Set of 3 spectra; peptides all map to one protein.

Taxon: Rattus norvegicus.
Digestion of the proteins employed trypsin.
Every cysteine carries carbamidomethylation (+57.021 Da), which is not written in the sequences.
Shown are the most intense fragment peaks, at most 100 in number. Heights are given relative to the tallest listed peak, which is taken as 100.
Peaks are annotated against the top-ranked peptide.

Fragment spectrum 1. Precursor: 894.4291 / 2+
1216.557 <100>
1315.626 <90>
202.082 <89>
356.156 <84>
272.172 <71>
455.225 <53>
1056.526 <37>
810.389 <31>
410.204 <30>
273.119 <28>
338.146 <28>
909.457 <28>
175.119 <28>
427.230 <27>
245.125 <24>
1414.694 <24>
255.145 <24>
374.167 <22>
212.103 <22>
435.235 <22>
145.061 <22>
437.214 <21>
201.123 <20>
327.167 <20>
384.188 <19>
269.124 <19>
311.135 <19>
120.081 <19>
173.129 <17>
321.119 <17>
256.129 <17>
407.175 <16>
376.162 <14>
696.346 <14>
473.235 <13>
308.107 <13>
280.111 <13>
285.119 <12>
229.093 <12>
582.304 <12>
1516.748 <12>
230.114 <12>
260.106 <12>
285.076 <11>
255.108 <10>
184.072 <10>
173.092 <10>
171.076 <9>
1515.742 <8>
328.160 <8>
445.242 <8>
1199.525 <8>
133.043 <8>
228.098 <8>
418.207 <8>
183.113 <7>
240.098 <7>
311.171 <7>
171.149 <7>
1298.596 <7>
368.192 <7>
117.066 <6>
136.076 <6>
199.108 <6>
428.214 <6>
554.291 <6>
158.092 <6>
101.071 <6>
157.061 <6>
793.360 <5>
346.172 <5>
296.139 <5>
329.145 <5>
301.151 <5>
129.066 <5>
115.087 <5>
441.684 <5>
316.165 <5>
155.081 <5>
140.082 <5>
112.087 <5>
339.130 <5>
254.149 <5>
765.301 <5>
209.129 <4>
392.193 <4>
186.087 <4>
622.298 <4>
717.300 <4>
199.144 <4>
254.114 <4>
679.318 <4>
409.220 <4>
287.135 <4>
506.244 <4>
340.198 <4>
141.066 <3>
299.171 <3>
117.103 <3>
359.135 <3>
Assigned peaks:
175.119: y1 +R
272.172: y2 +P
435.235: y3 +Y
582.304: y4 +F
696.346: y5 +N
810.389: y6 +N
909.457: y7 +V
1056.526: y8 +F
1216.557: y9 +C
1315.626: y10 +V
1414.694: y11 +V
1515.742: y12 +T
145.061: b2 +SG
202.082: b3 +G
273.119: b4 +A
374.167: b5 +T
473.235: b6 +V
158.092: y1-NH3
255.145: y2-NH3
418.207: y3-NH3
679.318: y5-NH3
793.360: y6-NH3
1199.525: y9-NH3
1298.596: y10-NH3
184.072: b3-H2O
255.108: b4-H2O
356.156: b5-H2O
455.225: b6-H2O
554.291: b7-H2O
117.066: a2
245.125: a4
346.172: a5
445.242: a6
101.071: GA-CO internal
129.066: GA internal
155.081: AT-H2O internal
171.149: VV-CO internal
173.092: AT internal
173.129: TV-CO internal
183.113: TV-H2O internal
186.087: GGA internal
199.144: VV internal
201.123: TV internal
212.103: GAT-H2O internal
229.093: NN internal
230.114: GAT internal
260.106: VC internal
280.111: CF-CO internal
287.135: GGAT internal
308.107: CF internal
328.160: VNN internal
376.162: NNF internal
407.175: VCF internal
506.244: VVCF internal
112.087: immonium R-NH3
120.081: immonium F
133.043: immonium C(cam)
136.076: immonium Y
1516.748: y12+i
Rank 1: SGGATVVCFVNNFYPR
Confidence: 99%

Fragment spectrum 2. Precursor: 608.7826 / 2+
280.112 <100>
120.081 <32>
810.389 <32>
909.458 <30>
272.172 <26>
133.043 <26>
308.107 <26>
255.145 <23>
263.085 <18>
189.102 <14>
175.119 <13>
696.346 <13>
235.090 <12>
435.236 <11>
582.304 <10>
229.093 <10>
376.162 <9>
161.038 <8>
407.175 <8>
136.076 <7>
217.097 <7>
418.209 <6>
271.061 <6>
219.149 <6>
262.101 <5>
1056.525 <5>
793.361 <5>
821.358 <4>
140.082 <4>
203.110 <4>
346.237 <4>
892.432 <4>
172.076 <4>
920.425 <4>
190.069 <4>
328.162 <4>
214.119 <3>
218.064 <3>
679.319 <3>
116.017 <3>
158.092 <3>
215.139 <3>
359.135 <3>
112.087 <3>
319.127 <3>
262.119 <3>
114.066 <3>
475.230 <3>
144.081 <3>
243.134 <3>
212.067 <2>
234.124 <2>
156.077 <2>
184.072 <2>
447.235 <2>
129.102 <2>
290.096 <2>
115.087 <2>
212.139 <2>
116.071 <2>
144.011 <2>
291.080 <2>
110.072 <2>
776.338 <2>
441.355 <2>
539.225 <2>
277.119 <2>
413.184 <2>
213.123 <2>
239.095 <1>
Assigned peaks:
175.119: y1 +R
272.172: y2 +P
435.236: y3 +Y
582.304: y4 +F
696.346: y5 +N
810.389: y6 +N
909.458: y7 +V
1056.525: y8 +F
308.107: b2 +CF
407.175: b3 +V
158.092: y1-NH3
255.145: y2-NH3
418.209: y3-NH3
679.319: y5-NH3
793.361: y6-NH3
892.432: y7-NH3
290.096: b2-H2O
133.043: a1
280.112: a2
214.119: VN internal
229.093: NN internal
234.124: NF-CO internal
262.119: NF internal
328.162: VNN internal
376.162: NNF internal
475.230: FVNN internal
539.225: NNFY internal
112.087: immonium R-NH3
120.081: immonium F
136.076: immonium Y
Rank 1: CFVNNFYPR
Confidence: 99%

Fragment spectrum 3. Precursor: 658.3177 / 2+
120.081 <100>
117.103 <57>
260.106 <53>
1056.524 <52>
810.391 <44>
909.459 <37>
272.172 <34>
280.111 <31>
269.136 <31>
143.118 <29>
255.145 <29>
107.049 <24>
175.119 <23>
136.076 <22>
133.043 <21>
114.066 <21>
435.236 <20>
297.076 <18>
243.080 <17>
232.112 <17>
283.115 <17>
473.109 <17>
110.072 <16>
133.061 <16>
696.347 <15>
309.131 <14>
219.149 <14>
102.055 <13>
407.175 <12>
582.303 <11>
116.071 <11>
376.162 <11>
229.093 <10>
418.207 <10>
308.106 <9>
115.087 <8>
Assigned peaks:
175.119: y1 +R
272.172: y2 +P
435.236: y3 +Y
582.303: y4 +F
696.347: y5 +N
810.391: y6 +N
909.459: y7 +V
1056.524: y8 +F
260.106: b2 +VC
407.175: b3 +F
255.145: y2-NH3
418.207: y3-NH3
232.112: a2
229.093: NN internal
280.111: CF-CO internal
308.106: CF internal
376.162: NNF internal
120.081: immonium F
133.043: immonium C(cam)
136.076: immonium Y
Rank 1: VCFVNNFYPR
Confidence: 99%

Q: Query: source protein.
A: Ig kappa chain C region, A allele (P01836).

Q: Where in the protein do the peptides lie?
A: SGGATVVCFVNNFYPR (19-34), VCFVNNFYPR (25-34), CFVNNFYPR (26-34).

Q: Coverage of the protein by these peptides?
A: Together they cover 16 out of 106 residues (15%).